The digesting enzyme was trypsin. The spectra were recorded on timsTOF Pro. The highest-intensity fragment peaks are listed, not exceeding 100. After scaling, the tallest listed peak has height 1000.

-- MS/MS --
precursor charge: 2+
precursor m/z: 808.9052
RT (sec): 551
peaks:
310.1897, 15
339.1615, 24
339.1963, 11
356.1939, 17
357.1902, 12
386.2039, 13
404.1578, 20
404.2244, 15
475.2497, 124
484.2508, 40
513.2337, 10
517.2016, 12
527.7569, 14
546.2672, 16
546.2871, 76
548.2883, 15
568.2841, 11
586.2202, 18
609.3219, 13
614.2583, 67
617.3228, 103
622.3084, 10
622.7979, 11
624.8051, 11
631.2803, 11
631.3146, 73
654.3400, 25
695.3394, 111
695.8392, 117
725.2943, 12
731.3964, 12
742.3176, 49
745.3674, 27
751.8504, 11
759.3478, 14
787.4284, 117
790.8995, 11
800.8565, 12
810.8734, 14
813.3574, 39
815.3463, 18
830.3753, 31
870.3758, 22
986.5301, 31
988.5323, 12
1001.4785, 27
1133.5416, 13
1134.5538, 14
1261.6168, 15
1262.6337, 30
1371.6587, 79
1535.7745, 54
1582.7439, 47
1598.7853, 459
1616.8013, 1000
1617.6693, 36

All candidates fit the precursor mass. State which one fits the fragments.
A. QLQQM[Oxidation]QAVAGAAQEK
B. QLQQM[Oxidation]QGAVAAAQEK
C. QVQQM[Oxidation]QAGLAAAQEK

Which one? C, QVQQM[Oxidation]QAGLAAAQEK.

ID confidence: 99%
Peak identities: p at 1616.8013, y4 at 475.2497, y13²⁺ M+1 at 695.8392, y8 at 787.4284, y13²⁺ at 695.3394, y6 at 617.3228, y13-H2O at 1371.6587, y5 at 546.2871, y12²⁺ at 631.3146, b5-NH3 at 614.2583, b6-NH3 at 742.3176, b4 at 484.2508, b7-NH3 at 813.3574, y10 at 986.5301, b7 at 830.3753, b3-NH3 at 339.1615, b8-NH3 at 870.3758, QQM[Oxidation] internal at 404.1578, b3 at 356.1939, y12 at 1261.6168, b6 at 759.3478, y11 M+1 at 1134.5538, y3-H2O at 386.2039, y11 at 1133.5416, y7-NH3²⁺ at 357.1902, b5 at 631.2803, y12-NH3²⁺ at 622.7979, y12-H2O²⁺ at 622.3084